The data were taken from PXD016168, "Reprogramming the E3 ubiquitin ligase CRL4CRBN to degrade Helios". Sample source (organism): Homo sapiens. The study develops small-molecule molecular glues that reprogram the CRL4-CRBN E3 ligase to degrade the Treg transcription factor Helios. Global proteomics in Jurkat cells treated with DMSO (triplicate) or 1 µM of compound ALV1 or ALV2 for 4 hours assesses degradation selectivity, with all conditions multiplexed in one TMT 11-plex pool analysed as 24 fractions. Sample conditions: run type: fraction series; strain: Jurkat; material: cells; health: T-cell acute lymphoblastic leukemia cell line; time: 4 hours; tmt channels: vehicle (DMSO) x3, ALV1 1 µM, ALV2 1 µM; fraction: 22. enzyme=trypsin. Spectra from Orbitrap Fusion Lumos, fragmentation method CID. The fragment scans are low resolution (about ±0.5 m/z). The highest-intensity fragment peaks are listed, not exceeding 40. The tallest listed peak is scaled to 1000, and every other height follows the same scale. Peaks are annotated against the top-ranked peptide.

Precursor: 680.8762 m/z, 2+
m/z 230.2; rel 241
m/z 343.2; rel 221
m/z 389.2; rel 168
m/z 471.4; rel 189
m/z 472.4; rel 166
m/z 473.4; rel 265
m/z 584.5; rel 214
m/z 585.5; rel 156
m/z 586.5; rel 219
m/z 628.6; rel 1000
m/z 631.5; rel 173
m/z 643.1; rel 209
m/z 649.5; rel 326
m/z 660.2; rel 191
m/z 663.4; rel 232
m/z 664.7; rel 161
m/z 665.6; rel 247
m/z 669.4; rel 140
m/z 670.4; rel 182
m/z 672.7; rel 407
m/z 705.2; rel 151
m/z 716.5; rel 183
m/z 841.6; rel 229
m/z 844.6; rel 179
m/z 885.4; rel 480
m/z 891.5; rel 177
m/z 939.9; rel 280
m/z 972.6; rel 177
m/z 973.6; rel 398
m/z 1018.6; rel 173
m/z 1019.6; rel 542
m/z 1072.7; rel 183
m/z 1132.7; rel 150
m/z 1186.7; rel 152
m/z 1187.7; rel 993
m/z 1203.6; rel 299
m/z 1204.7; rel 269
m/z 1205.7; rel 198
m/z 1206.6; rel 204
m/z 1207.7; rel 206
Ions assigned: 343.2 is b1+ | 584.5 is b3+ | 471.4 is b2+ | 972.6 is b6+ | 1018.6 is y8+ | 389.2 is y3+ | 1186.7 is b8+
Match: [+229.1629]-IQLMQEVDR [almost certain]
Formula: C55[13C]4H102N15[15N]O18S | Matched intensity: 12% | Residues the ladder does not order: M4-E6, V7-D8